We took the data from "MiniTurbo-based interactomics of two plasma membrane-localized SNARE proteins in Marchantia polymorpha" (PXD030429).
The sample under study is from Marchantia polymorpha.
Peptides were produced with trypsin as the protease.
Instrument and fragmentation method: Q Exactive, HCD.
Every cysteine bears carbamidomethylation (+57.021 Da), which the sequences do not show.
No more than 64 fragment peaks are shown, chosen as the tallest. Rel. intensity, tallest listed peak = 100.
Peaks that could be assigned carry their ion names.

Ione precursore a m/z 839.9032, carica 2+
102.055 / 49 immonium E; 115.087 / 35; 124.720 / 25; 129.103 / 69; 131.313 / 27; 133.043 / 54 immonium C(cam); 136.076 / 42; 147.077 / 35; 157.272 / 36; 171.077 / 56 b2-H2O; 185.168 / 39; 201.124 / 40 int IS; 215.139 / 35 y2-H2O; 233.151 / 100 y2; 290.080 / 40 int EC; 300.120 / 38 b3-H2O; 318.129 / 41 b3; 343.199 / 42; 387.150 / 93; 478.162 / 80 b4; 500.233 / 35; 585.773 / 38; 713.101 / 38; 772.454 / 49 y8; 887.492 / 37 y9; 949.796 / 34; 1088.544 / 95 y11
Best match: STECISNDGKGPSLTL (good)
Mods: only the fixed ones; Molecular formula: C68H115N19O28S; Mass error: +2.3 ppm; Matched intensity: 55%; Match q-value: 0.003; Specificity: one end was not made by the enzyme; Stretches of unproven order: S1-E3, S6-N7, G9-L14, T15-L16